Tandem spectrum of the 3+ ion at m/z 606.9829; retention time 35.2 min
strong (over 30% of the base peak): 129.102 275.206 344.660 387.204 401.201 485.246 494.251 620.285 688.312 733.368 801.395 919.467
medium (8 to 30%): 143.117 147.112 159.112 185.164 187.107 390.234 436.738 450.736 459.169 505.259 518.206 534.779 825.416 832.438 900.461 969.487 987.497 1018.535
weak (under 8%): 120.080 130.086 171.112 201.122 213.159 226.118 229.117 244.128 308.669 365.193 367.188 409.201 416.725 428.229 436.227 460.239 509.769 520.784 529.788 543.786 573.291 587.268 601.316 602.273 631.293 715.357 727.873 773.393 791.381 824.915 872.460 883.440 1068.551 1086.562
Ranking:
1) GLGHAHDLVSVIDDDKK (confidence 0.99)
Mods: none
Theoretical neutral mass: 1817.9272 Da
Mass error: -0.2 ppm
Protein: Guanyl-specific ribonuclease pgl-1 (pgl-1, Q9TZQ3)
Position in protein: 101-117
Organism: Caenorhabditis elegans
Observed mass: 1817.927 Da
Order not fixed by the main ion series: G1-L2, G3-H4
Fragment ions: 129.102 is y1-H2O; 130.086 is y1-NH3; 143.117 is a2; 147.112 is y1; 171.112 is b2; 185.164 is int LV-CO; 187.107 is y3-NH3++; 201.122 is int DL-CO; 213.159 is int LV; 229.117 is int DL; 244.128 is y4-H2O++; 275.206 is y2; 344.660 is b7++; 365.193 is b4; 367.188 is y6++; 390.234 is y3; 401.201 is b8++; 416.725 is y7++; 436.227 is b5; 450.736 is b9++; 459.169 is int IDDD; 460.239 is y8++; 485.246 is b10-H2O++; 494.251 is b10++; 505.259 is y4; 509.769 is y9++; 534.779 is b11-H2O++; 543.786 is b11++; 573.291 is b6; 602.273 is y5-H2O; 620.285 is y5; 688.312 is b7; 715.357 is b14++; 727.873 is y13++; 733.368 is y6; 801.395 is b8; 824.915 is y15++; 825.416 is y15++ isotope; 832.438 is y7; 900.461 is b9; 919.467 is y8; 969.487 is b10-H2O; 987.497 is b10; 1018.535 is y9; 1068.551 is b11-H2O; 1086.562 is b11

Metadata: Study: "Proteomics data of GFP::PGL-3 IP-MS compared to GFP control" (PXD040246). Taxon: Caenorhabditis elegans. Sample conditions: material: embryos; treatment: heat stress (26 °C); extract: GFP-Trap immunoprecipitation. The digest was prepared with trypsin. Acquisition details: instrument Orbitrap Exploris 480, fragmentation HCD.